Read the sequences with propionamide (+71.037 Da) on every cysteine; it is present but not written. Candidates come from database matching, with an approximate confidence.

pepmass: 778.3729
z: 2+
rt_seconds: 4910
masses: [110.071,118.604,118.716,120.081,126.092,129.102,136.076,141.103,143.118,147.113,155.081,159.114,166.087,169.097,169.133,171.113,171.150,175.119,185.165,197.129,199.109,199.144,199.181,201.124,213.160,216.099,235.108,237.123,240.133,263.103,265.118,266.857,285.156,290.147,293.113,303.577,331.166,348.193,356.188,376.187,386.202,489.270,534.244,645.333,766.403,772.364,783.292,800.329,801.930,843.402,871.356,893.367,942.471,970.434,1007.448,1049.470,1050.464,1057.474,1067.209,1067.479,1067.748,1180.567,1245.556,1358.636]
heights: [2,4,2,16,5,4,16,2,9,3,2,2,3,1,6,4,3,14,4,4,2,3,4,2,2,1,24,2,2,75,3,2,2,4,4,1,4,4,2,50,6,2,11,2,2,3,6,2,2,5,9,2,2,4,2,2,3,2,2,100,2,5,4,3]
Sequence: DFLIPVAW(+31.99)YEDR
Assignment confidence: 85%
Close rivals: other (15%)
Modified residues: dioxidation on W8
Formula: C73H102N16O22
Theoretical neutral mass: 1554.7355 Da
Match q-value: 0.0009
From protein: Homogentisate 1,2-dioxygenase (HGD, A0A3Q1N7G4)
Residues: 293-304
Order not shown by the fragments: D1-F2, W8-E10
Assigned peaks:
ion	m/z
y8+	1067.479
b2+	263.103
b3+	376.187
a2+	235.108
imm F	120.081
imm Y	136.076
y1+	175.119
y8++	534.244
y6+	871.356
internal VA-CO	143.118
internal PV-CO	169.133
y5-NH3+	783.292
y9+	1180.567
internal PV	197.129
internal YE	293.113
a3+	348.193
internal VA	171.113
y7+	970.434
y2+	290.147
y8-NH3+	1050.464
internal YE-CO	265.118
y8-H2O+	1049.470
y5+	800.329
b4+	489.270

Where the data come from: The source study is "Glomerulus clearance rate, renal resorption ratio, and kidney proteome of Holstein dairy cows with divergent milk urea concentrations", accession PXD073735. Species sampled: Bos taurus. Recorded for this sample: strain: German Holstein; material: kidney cortex and medulla; medium: total mixed ration, 15% crude protein. Protease: trypsin. Instrument for these spectra: Q Exactive HF.